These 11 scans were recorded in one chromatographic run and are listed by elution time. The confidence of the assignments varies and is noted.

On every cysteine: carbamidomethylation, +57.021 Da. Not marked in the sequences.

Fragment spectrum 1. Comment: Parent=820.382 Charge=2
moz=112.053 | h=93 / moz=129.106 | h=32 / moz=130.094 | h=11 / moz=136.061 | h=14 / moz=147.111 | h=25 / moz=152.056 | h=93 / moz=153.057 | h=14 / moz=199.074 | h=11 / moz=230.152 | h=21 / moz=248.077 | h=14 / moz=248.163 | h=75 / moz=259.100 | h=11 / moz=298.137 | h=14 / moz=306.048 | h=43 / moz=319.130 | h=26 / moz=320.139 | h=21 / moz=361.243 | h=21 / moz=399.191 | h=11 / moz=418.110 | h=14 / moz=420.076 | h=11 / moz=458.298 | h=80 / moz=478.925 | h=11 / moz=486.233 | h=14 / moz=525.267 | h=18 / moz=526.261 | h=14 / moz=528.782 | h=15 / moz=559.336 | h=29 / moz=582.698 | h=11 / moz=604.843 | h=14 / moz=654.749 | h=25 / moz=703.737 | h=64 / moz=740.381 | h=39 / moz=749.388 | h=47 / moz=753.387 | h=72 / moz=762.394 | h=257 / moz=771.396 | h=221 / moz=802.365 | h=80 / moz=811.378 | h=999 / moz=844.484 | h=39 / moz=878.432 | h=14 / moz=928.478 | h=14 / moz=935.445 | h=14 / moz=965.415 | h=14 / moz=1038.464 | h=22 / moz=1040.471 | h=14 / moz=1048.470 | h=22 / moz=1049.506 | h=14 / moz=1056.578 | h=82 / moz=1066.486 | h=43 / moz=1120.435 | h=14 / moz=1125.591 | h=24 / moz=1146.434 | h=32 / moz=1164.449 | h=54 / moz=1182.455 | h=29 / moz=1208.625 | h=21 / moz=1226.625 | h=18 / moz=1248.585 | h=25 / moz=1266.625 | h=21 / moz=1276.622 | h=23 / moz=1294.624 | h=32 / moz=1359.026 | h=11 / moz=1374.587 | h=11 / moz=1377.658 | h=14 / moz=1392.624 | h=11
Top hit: ESVTS(+79.97)PDRETPLTK
Estimated probability: 45%
Other contenders: ES(+79.97)VTSPDRETPLTK (25%); ESVT(+79.97)SPDRETPLTK (25%)
Too few site-determining ions to place the modification firmly.
Fragment assignments (best match):
811.378: p-H2O++
771.396: p-H3PO4++
1056.578: y9
458.298: y4
248.163: y2
1164.449: b10-H2O
844.484: y7
1294.624: b12-H3PO4
559.336: y5
1182.455: b10
147.111: y1
1125.591: y10-H3PO4
230.152: y2-H2O
361.243: y3
1226.625: y11-H3PO4
528.782: y9++
298.137: b3-H2O
199.074: b2-H2O
399.191: b4-H2O
1374.587: b12-H2O
1392.624: b12

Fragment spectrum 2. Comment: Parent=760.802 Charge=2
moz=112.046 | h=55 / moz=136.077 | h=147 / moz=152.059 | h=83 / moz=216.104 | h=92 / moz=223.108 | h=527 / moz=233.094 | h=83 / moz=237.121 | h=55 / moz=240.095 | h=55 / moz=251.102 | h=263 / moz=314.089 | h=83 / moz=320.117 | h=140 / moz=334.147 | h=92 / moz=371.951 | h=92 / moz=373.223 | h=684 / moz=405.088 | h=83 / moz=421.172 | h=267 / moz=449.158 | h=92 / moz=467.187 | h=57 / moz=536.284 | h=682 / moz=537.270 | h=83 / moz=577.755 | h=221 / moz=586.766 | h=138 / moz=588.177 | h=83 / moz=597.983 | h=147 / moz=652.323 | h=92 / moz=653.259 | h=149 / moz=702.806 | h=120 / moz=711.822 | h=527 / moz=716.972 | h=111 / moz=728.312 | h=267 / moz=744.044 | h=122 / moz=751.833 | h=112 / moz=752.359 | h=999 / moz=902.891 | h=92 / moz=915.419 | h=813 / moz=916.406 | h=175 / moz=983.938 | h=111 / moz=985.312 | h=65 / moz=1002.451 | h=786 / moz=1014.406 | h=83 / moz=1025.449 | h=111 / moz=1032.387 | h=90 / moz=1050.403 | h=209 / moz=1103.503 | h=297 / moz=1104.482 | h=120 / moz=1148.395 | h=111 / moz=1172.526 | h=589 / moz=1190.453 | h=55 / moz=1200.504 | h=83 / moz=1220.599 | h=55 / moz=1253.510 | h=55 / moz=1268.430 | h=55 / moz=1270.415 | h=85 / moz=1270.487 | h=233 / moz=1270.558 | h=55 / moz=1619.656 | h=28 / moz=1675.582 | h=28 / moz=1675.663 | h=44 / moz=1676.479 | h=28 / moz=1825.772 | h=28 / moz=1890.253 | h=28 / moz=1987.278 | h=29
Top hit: SYS(+79.97)TSYTDYPTR
Estimated probability: 99%
Other contenders: none
Intensity explained: 66%
Fragment assignments:
752.359: y6
915.419: y7
1002.451: y8
373.223: y3
536.284: y4
1172.526: y10-H3PO4
223.108: a2
711.822: p-H3PO4++
1103.503: y9
421.172: b4-H3PO4
251.102: b2
1270.487: y10
1050.403: b9-H3PO4
136.077: immonium Y
586.766: y10-H3PO4++
1148.395: b9
233.094: b2-H2O
588.177: b5-H2O
985.312: b8

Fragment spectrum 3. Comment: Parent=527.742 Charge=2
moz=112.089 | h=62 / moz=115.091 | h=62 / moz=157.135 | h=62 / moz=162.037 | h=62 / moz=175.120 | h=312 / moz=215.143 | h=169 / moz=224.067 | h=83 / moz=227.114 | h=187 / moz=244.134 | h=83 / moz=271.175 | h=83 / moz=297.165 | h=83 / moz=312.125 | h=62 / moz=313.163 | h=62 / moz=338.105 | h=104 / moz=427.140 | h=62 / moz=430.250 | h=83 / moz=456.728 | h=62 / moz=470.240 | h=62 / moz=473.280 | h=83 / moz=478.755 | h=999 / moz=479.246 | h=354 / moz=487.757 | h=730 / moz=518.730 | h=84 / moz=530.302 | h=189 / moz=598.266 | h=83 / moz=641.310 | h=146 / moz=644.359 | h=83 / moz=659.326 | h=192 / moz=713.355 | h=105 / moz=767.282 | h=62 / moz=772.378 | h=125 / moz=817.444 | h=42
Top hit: SRS(+79.97)NGGGAIR
Estimated probability: 98%
Other contenders: none
Intensity explained: 46%
Fragment assignments:
478.755: p-H3PO4++
175.120: y1
530.302: y6
227.114: b2-NH3
713.355: y8-H3PO4
518.730: p-H2O++
271.175: y2-NH3
473.280: y5
598.266: b7-H3PO4
644.359: y7
313.163: b3-H3PO4
767.282: b8

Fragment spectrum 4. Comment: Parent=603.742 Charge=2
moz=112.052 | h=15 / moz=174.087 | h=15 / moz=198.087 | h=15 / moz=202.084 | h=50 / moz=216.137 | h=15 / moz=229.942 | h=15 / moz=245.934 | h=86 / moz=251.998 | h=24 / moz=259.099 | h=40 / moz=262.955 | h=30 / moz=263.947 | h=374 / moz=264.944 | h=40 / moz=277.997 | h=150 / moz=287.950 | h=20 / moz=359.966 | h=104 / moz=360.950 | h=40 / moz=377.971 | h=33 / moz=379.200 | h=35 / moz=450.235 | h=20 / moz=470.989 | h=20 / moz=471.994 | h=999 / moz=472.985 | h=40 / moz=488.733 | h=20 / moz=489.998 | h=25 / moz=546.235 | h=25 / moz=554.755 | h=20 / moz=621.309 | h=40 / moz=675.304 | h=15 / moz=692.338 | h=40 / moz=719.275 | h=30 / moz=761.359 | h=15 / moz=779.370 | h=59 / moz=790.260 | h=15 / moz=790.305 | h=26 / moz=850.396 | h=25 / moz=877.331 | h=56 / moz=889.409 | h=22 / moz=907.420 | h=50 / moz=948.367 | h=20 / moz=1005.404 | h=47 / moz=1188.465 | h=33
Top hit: NSGASANGAYS(+79.97)K
Estimated probability: 99%
Other contenders: none
Intensity explained: 21%
Fragment assignments:
779.370: y8-H3PO4
877.331: y8
202.084: b2
907.420: y10-H3PO4
1005.404: y10
259.099: b3
621.309: y6-H3PO4
692.338: y7-H3PO4
379.200: y3-H3PO4
719.275: y6
790.305: y7
850.396: y9-H3PO4
450.235: y4-H3PO4
554.755: p-H3PO4++
948.367: y9
174.087: a2
216.137: y2-H3PO4

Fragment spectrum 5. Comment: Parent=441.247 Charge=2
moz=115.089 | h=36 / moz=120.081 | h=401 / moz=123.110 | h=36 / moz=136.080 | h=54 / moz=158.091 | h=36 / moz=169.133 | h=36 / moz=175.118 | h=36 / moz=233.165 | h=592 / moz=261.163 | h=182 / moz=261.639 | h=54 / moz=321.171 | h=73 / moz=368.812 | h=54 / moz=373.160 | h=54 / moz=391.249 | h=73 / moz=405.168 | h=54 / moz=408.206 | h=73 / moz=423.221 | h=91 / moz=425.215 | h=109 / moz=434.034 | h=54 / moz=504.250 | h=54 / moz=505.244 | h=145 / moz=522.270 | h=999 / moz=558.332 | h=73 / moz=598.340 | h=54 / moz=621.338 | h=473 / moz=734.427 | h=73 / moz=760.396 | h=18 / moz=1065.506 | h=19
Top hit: FLVPSYR
Estimated probability: 99%
Other contenders: none
Intensity explained: 79%
Fragment assignments:
522.270: y4
233.165: a2
621.338: y5
120.081: immonium F
261.163: b2
505.244: y4-NH3
425.215: y3
734.427: y6
261.639: y4++
504.250: y4-H2O
158.091: y1-NH3
175.118: y1

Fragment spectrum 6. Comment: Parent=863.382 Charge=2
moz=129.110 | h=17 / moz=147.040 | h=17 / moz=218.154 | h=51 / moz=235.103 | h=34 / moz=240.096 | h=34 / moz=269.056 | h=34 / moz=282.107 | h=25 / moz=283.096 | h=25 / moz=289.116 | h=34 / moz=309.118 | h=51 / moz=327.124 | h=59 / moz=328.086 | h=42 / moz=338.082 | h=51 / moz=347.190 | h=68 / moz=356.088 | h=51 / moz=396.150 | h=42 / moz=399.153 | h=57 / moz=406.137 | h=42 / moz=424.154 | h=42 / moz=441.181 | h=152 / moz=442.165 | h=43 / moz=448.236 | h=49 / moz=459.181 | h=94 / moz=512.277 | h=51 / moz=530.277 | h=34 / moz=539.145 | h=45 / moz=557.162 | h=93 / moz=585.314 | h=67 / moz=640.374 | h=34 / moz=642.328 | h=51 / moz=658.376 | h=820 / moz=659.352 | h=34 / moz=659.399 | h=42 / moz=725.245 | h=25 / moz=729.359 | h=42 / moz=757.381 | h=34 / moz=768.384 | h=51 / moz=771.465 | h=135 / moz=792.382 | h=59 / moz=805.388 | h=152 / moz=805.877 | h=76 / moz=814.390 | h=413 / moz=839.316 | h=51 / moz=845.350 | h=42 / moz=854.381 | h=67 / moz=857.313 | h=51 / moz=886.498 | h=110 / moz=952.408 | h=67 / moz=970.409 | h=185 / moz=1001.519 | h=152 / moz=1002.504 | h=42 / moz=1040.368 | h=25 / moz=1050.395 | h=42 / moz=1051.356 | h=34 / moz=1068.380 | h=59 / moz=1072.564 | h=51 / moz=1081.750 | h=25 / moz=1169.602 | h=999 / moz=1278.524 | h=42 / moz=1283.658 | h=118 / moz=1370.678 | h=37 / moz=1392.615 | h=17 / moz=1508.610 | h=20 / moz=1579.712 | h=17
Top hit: S(+79.97)TSSNPADDIPLTEAK
Estimated probability: 70%
Other contenders: ST(+79.97)SSNPADDIPLTEAK (25%)
Too few site-determining ions to place the modification firmly.
Fragment assignments (best match):
1169.602: y11
658.376: y6
814.390: p-H3PO4++
970.409: b10-H3PO4
1001.519: y9
771.465: y7
1283.658: y12
886.498: y8
459.181: b5-H3PO4
557.162: b5
347.190: y3
585.314: y11++
854.381: p-H2O++
1068.380: b10
399.153: internal-PADD
857.313: b9-H3PO4
218.154: y2
356.088: b3
642.328: y12++
1072.564: y10
448.236: y4
539.145: b5-H2O
328.086: a3
729.359: y14++
1050.395: b10-H2O
1278.524: b12
1370.678: y13
269.056: b2
289.116: internal-SSN
640.374: y6-H2O
1051.356: b10-NH3
725.245: b7
1508.610: b14

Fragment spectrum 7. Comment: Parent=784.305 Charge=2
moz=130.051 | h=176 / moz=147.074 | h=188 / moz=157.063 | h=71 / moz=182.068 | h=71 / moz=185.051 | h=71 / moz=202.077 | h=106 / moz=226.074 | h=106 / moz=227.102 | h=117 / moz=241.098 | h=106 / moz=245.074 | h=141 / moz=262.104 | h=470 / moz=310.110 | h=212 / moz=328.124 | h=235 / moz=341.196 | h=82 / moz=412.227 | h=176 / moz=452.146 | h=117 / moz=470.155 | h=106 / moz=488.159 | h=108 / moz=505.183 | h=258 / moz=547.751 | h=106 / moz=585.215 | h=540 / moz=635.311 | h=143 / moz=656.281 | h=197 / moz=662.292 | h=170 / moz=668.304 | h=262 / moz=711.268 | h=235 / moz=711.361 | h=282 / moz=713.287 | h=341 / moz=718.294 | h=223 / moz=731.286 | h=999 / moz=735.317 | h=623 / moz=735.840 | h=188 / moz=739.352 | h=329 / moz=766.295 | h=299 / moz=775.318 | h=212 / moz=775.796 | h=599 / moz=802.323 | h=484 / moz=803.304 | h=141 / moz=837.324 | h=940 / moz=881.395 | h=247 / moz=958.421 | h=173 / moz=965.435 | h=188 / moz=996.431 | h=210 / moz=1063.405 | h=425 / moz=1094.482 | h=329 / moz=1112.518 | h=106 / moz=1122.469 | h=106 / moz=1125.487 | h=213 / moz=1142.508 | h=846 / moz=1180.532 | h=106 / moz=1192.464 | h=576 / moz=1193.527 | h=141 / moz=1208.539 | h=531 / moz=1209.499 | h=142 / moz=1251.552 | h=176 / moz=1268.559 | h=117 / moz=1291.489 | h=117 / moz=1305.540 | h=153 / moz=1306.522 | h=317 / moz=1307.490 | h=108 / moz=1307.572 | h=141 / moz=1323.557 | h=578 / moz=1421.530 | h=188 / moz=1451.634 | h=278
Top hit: SNGS(+79.97)PSRAPEENDQ
Estimated probability: 60%
Other contenders: S(+79.97)NGSPSRAPEENDQ (40%)
Too few site-determining ions to place the modification firmly.
Fragment assignments (best match):
731.286: y6
837.324: b8
1142.508: y10
735.317: p-H3PO4++
775.796: p-NH3++
1323.557: b13-H3PO4
1192.464: b11
585.215: internal-PEEND
1208.539: b12-H3PO4
802.323: y7
262.104: y2
1063.405: b10
739.352: b8-H3PO4
1094.482: b11-H3PO4
1306.522: b12
766.295: b7
668.304: b7-H3PO4
505.183: y4
328.124: b4-H3PO4
711.268: b13++
1125.487: y10-NH3
147.074: y1
965.435: b10-H3PO4
1421.530: b13
130.051: y1-NH3
412.227: internal-PSRA
958.421: y8
662.292: b13-H3PO4++
245.074: y2-NH3
227.102: internal-PE
1268.559: y12-H3PO4
1291.489: y11-H2O
488.159: y4-NH3
241.098: b3-H2O
547.751: b11-H3PO4++

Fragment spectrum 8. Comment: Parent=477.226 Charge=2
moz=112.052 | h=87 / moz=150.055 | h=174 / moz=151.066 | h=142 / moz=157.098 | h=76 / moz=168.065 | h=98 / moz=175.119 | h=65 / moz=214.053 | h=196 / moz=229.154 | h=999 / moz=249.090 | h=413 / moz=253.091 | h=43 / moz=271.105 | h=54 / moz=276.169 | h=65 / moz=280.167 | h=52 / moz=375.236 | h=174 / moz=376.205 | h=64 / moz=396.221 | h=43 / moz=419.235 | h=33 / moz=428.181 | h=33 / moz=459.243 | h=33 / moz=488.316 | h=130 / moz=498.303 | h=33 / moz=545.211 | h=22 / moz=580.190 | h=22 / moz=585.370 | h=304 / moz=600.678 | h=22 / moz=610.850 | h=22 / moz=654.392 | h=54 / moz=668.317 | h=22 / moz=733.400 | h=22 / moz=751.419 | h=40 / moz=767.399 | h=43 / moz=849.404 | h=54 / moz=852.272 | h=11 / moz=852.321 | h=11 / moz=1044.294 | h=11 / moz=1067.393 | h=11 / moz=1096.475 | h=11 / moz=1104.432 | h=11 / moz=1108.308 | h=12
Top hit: NSS(+79.97)PIVTR
Estimated probability: 85%
Other contenders: NS(+79.97)SPIVTR (10%)
Too few site-determining ions to place the modification firmly.
Intensity explained: 23%
Fragment assignments (best match):
585.370: y5
375.236: y3
488.316: y4
175.119: y1
276.169: y2
271.105: b3-H3PO4
654.392: y6-H3PO4

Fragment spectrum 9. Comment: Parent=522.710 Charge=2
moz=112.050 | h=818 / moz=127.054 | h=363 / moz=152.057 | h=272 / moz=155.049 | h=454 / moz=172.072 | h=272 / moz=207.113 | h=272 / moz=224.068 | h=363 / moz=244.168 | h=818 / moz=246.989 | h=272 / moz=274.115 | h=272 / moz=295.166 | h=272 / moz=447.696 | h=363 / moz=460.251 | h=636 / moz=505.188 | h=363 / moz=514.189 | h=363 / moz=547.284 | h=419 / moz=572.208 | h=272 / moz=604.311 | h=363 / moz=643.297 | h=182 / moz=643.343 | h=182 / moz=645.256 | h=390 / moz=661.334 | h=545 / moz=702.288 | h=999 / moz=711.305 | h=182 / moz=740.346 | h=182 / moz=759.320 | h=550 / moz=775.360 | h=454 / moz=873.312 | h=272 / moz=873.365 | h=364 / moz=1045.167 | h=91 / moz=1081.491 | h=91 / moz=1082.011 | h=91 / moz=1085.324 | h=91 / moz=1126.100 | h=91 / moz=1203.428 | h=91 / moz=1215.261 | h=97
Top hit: GNNGGSFS(+79.97)PK
Estimated probability: 95%
Other contenders: none
Intensity explained: 54%
Fragment assignments:
702.288: y6
244.168: y2
460.251: y4-H3PO4
759.320: y7
661.334: y7-H3PO4
155.049: b2-NH3
775.360: y8-H3PO4
547.284: y5-H3PO4
645.256: y5
873.365: y8
514.189: p-NH3++
604.311: y6-H3PO4
172.072: b2

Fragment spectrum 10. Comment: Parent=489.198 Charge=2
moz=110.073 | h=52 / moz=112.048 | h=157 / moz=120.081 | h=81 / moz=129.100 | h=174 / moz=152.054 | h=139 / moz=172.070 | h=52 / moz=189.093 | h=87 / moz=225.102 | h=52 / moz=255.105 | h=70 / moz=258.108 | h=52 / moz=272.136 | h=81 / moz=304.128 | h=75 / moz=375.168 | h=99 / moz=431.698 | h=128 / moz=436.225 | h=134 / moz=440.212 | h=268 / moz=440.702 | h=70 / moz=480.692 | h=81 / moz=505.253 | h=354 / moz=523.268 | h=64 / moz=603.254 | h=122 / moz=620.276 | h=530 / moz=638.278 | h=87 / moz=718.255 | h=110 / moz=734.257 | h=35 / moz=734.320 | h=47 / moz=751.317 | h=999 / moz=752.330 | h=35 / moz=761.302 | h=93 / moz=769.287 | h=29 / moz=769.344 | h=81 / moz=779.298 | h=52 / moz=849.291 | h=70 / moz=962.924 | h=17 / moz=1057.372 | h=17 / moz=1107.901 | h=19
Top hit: KMDS(+79.97)FNR
Estimated probability: 99%
Other contenders: none
Intensity explained: 61%
Fragment assignments:
751.317: y6-H3PO4
620.276: y5-H3PO4
505.253: y4-H3PO4
440.212: p-H3PO4++
436.225: y3
718.255: y5
375.168: b3
120.081: immonium F
272.136: y2-NH3
480.692: p-NH3++
849.291: y6

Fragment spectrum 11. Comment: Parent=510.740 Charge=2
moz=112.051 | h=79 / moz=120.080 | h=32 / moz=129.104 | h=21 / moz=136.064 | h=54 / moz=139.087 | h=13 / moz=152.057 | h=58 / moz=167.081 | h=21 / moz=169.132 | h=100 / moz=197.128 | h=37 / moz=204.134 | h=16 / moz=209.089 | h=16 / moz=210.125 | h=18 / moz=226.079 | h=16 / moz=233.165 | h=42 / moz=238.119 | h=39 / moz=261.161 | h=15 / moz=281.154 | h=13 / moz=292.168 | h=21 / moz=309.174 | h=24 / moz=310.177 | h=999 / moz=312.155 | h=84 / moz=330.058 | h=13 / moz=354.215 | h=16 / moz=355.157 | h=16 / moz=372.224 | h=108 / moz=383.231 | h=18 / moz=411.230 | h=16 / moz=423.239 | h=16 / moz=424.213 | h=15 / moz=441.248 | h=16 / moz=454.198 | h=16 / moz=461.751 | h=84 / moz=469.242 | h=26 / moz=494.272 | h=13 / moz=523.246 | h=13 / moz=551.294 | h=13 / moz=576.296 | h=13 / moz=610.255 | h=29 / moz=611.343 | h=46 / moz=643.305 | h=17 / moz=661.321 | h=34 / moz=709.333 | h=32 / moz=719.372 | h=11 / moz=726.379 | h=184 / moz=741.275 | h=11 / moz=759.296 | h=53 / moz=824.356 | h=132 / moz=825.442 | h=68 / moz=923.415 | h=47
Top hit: PVDVAS(+79.97)PAGK
Estimated probability: 99%
Other contenders: none
Intensity explained: 38%
Fragment assignments:
726.379: y8-H3PO4
824.356: y8
372.224: y4
169.132: a2
461.751: p-H3PO4++
312.155: b3
825.442: y9-H3PO4
923.415: y9
611.343: y7-H3PO4
197.128: b2
709.333: y7
610.255: y6
129.104: y1-H2O
383.231: a4
204.134: y2
441.248: y5-H3PO4
354.215: y4-H2O
411.230: b4
719.372: b8-H3PO4

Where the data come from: The biological material was derived from Arabidopsis thaliana. The protease here was trypsin. Run on TripleTOF 5600.